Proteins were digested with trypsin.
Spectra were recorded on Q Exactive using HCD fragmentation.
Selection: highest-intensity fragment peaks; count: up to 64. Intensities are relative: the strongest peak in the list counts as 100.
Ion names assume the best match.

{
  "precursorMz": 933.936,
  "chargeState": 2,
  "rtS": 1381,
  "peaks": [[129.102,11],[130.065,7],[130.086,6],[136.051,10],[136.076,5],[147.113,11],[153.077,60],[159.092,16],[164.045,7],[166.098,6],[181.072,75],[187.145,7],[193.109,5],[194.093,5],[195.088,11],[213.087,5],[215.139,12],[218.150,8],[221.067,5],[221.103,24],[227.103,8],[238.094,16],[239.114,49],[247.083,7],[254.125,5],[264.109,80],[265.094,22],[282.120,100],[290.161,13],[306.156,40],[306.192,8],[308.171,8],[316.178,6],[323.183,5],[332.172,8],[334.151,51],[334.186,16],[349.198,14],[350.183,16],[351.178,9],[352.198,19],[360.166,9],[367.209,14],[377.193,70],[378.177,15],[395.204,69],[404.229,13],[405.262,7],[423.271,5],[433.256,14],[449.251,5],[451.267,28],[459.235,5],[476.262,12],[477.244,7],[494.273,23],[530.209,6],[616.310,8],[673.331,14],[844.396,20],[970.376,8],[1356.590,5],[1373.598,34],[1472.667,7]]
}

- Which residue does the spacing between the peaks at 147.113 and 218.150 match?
  A residue mass of 71.037, that of alanine (A), matches the observed gap of 71.037.

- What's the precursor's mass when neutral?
  With 1.00728 as the proton mass, (m/z − 1.00728) × 2 = 1865.857 Da.

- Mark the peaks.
  b2 at 282.120, b2-H2O at 264.109, b1 at 181.072, b3-H2O at 377.193, b3 at 395.204, a1 at 153.077, y13 at 1373.598, b4 at 494.273, y8 at 844.396, imm W at 159.092, a3 at 367.209, y6 at 673.331, y3 at 404.229, int TI at 215.139, b4-H2O at 476.262, y1-H2O at 129.102, y1 at 147.113, int PE at 227.103, y2 at 218.150, y5 at 616.310, int TI-CO at 187.145, y14 at 1472.667, y1-NH3 at 130.086, int PESTD at 530.209, int PD at 213.087, a2 at 254.125

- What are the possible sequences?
  (carb)-HTIVPESTDGNGPDWAK
Confidence: 0.90

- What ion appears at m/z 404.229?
  At m/z 404.229 the ion is y3, which denotes the last 3 residues (WAK), charge 1+.

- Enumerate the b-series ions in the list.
  b1, b2, b3 and b4.

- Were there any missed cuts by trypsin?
  No, none.